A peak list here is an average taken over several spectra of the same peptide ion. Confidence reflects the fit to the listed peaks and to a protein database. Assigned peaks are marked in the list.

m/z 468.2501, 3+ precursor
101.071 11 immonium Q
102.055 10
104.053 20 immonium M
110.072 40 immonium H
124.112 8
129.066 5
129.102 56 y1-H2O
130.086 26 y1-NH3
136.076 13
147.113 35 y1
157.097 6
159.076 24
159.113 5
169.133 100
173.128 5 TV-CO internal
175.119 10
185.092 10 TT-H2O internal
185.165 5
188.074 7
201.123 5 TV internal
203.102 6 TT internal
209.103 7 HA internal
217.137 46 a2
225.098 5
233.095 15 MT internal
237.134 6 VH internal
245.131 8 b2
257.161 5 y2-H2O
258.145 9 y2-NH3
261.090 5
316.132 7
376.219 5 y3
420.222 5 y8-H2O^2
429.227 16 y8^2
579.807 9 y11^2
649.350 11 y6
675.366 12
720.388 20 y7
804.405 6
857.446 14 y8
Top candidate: LMTTVHATTATQK
How sure: confident
Calculated monoisotopic mass: 1401.7286 Da; Explained intensity: 63%; Cleavages seen: 6 of 12; Source protein: Glyceraldehyde-3-phosphate dehydrogenase A (gapA, P0A9B2); Order not shown by the fragments: L1-M2, T3-V5, T8-A10, T11-Q12

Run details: The sample comes from Escherichia coli. The experiment used HCD for fragmentation.